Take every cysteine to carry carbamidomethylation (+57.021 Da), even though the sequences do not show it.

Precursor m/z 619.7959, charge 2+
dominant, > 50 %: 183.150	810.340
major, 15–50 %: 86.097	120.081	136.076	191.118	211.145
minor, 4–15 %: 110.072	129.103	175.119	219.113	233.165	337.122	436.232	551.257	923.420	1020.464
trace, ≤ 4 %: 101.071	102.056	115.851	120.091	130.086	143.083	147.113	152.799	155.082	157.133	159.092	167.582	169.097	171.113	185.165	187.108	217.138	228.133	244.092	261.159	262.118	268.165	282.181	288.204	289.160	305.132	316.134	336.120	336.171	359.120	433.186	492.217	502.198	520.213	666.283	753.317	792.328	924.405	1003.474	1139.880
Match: FAPIGSDDFGGR
How sure: 0.99
Competing matches: -
Calculated mass: 1237.5728 Da
Intensity explained: 74%
Bond coverage: 9 of 11
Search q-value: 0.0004
Protein match: CBM21 domain-containing protein (SMACR_04543, A0A8S8ZJ29)
Location: 504-515
Residues whose order the peaks leave open: F1-A2
Matched peaks: 175.119: y1+; 289.160: y3+; 436.232: y4+; 551.257: y5+; 666.283: y6+; 753.317: y7+; 810.340: y8+; 923.420: y9+; 1020.464: y10+; 219.113: b2+; 792.328: y8-H2O+; 191.118: a2+; 169.097: int. AP; 171.113: int. IG; 183.150: int. PI-CO; 211.145: int. PI; 262.118: int. FGG; 268.165: int. PIG; 282.181: int. API; 86.097: imm L/I; 120.081: imm F

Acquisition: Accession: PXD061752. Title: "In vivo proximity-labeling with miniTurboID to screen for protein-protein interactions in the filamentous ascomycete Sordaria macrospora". Sample species: Sordaria macrospora. Proximity labeling (BioID) with a smaller miniTurboID biotin ligase was tested in the filamentous fungus Sordaria macrospora, using the STRIPAK interactor SCI1 as bait. Strains expressing SCI1-TurboID, SCI1-miniTurboID (complementing a sci1 deletion) or free TurboID (control) were grown in three biological replicates, and biotinylated proteins were enriched and identified by label-free LC-MS. Digestion protease: trypsin. The experiment used Q Exactive HF as its mass spectrometer. Multiply charged fragments may be listed at their singly charged m/z, since the data were charge-deconvoluted.